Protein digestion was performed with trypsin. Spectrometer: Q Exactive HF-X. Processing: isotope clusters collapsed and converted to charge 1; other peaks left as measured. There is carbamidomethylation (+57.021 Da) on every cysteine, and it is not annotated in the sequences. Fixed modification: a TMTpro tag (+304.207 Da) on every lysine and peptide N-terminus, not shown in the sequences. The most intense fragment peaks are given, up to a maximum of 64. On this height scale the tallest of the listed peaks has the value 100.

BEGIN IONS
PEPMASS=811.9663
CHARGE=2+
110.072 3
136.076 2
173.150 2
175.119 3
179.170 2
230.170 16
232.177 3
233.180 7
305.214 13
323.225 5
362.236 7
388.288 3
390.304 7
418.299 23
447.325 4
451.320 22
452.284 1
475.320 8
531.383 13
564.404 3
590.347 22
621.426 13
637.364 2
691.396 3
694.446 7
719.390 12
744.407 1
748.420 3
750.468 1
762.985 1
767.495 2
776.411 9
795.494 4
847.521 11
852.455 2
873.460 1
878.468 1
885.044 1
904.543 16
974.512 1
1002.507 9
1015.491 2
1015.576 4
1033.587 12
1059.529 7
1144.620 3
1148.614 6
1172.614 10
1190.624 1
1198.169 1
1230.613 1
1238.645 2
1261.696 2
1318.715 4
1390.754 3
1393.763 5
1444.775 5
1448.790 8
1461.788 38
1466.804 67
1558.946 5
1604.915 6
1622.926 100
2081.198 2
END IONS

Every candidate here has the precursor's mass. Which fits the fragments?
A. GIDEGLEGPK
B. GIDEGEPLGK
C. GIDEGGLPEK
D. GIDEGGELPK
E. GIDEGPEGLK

Option E.

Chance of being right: 99%
Labelled peaks:
m/z 305.214: tag ion
m/z 362.236: b1
m/z 447.325: a2
m/z 451.320: y1
m/z 475.320: b2
m/z 564.404: y2
m/z 590.347: b3
m/z 621.426: y3
m/z 691.396: a4
m/z 719.390: b4
m/z 748.420: a5
m/z 750.468: y4
m/z 776.411: b5
m/z 847.521: y5
m/z 873.460: b6
m/z 904.543: y6
m/z 974.512: a7
m/z 1002.507: b7
m/z 1015.576: y7-H2O
m/z 1033.587: y7
m/z 1059.529: b8
m/z 1144.620: a9
m/z 1148.614: y8
m/z 1172.614: b9
m/z 1261.696: y9
m/z 1622.926: parent